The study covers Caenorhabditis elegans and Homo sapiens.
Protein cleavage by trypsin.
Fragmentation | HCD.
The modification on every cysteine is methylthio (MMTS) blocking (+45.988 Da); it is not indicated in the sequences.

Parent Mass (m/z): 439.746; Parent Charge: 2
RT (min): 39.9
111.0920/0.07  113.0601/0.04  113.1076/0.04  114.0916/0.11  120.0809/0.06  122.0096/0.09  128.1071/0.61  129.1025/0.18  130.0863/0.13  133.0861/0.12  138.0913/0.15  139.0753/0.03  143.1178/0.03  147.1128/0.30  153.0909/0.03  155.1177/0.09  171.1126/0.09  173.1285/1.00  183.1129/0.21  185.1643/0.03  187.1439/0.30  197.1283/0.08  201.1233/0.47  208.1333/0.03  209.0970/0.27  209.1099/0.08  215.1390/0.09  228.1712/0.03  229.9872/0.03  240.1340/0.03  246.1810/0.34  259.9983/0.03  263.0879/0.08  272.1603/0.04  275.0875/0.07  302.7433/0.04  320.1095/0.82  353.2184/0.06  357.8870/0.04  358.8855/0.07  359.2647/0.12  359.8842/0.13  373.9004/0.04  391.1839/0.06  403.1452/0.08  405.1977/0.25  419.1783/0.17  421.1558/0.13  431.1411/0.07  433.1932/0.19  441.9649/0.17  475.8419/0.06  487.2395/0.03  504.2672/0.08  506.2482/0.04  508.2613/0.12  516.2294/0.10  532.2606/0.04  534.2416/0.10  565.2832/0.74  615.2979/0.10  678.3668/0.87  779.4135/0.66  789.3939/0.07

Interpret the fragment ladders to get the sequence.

The precursor is at m/z 439.746, its charge is 2+, and its neutral mass is 877.477 Da.

y series, C-terminal residue first, counted from water plus a proton (19.018):
y1 147.1128: +128.0950 = K
y2 246.1810: +99.0682 = V
y3 359.2647: +113.0837 = L/I
y4 508.2613: +148.9966 = C(+45.99)
y5 565.2832: +57.0219 = G
y6 678.3668: +113.0836 = L/I
y7 779.4135: +101.0467 = T
From the last y ion to the intact peptide (MH+): 99.07 = V

VTLGCLVK is the matched peptide, and its calculated mass is 877.477 Da. Caveat: nothing in these steps tells L from I.

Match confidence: secure
Explained peaks: 147.1128 (y1), 246.1810 (y2), 359.2647 (y3), 508.2613 (y4), 565.2832 (y5), 678.3668 (y6), 779.4135 (y7), 201.1233 (b2), 129.1025 (y1-18), 130.0863 (y1-17), 228.1712 (y2-18), 183.1129 (b2-18), 353.2184 (b4-18), 615.2979 (b6-18), 173.1285 (a2), 143.1178 (int LG-28), 171.1126 (int LG), 187.1439 (int TL-28), 197.1283 (int TL-18), 215.1390 (int TL), 263.0879 (int CL), 272.1603 (int TLG), 320.1095 (int LGC), 419.1783 (int GCLV), 421.1558 (int TLGC), 433.1932 (int LGCL)